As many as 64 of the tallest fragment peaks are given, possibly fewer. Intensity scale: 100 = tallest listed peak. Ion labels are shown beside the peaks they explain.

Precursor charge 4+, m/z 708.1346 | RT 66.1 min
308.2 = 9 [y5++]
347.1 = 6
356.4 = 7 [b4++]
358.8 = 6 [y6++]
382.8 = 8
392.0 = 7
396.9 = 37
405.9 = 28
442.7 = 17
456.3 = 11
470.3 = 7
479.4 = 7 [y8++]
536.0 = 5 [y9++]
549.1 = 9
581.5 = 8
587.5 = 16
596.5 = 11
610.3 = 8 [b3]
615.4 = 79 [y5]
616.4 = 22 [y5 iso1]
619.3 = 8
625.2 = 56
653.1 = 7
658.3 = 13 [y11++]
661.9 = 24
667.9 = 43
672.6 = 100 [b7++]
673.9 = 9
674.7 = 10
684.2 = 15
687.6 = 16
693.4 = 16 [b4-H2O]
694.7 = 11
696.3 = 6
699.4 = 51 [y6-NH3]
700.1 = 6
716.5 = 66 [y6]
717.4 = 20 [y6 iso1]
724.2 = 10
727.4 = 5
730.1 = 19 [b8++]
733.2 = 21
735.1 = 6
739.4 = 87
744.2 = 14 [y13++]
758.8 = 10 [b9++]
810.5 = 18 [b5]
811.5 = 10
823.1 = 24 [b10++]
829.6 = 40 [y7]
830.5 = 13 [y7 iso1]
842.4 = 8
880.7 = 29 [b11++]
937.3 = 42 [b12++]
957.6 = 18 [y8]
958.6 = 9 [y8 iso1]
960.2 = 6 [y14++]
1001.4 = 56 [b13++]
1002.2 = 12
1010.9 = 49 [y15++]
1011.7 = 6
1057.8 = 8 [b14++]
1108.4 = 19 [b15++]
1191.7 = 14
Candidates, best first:
- [TMTpro]-SAM[Oxidation]TVTK[TMTpro]N[Deamidated]GEDLQLTPTELR - very likely
Molecular formula: C108[13C]14H207N27[15N]4O42S
Mass error: +0.2 ppm
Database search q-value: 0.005
Protein: DNA-binding response regulator (DEJ46_14655, A0A5P2AQ26)
Residues: 143-162
Species: Streptomyces venezuelae
Neutral mass: 2828.509 Da
Stretches of unproven order: S1-M3, P16-R20

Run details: This one is from Streptomyces venezuelae. Sample conditions: strain: NRRL B-65442; material: mycelium from agar colonies; time: 5 days; mixed channels: wild type and mtrA deletion, each on MYM agar and R2YE agar; genome: NZ_CP018074.1. Enzyme: trypsin. Spectra were acquired by CID fragmentation; the instrument was Orbitrap Eclipse. Fragment masses are of low resolution, good to about 0.5 m/z.